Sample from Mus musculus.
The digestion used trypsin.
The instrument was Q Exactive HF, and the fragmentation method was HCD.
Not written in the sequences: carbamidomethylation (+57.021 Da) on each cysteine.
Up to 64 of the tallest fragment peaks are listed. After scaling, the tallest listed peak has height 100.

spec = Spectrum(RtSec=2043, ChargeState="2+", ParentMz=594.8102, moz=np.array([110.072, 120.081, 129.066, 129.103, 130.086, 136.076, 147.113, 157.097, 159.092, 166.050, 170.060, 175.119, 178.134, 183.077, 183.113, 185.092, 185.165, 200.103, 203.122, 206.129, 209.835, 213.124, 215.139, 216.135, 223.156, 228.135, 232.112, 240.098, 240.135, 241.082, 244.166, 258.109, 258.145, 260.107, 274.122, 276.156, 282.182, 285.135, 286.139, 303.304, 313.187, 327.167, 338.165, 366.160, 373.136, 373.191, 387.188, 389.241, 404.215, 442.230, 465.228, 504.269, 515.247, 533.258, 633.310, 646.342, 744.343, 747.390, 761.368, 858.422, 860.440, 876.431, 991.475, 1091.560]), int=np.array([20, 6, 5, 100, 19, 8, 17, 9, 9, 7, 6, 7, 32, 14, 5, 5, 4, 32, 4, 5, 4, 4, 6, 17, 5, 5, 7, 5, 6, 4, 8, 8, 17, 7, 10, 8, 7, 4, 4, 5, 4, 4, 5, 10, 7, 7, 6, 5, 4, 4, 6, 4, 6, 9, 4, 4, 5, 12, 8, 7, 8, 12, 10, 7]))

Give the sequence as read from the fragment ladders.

The precursor at m/z 594.8102 with charge 2+ has a neutral mass of 1187.606 Da.

Reading from the C-terminal end, the y series starts at water plus a proton (19.018):
y1 147.113: +128.095 = K
y2 276.156: +129.043 = E
y3 404.215: +128.059 = Q
y4 533.258: +129.043 = E
y5 646.342: +113.084 = L/I
y6 747.390: +101.048 = T
y7 876.431: +129.041 = E
y9 1091.560: +215.129 = a gap, perhaps K + S
Final y -> MH+: 97.05 = P

b series from the N-terminal end, starting value H+ (1.007):
b2 185.092: +184.085 = a gap, perhaps P + S
b3 313.187: +128.095 = K
b4 442.230: +129.043 = E

b 185.092 plus y 1091.560 differs from the neutral mass plus two protons by 87.03 = S

The match is the peptide PSKETIEQEK. Its calculated mass is 1187.603 Da. These steps cannot tell L from I.

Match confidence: 0.99
Annotation: 147.113 is y(1) +K; 276.156 is y(2) +E; 404.215 is y(3) +Q; 533.258 is y(4) +E; 646.342 is y(5) +I; 747.390 is y(6) +T; 876.431 is y(7) +E; 1091.560 is y(9) +SK; 185.092 is b(2) +PS; 313.187 is b(3) +K; 442.230 is b(4) +E; 129.103 is y(1)-H2O; 130.086 is y(1)-NH3; 258.145 is y(2)-H2O; 387.188 is y(3)-NH3; 515.247 is y(4)-H2O; 858.422 is y(7)-H2O; 157.097 is a(2)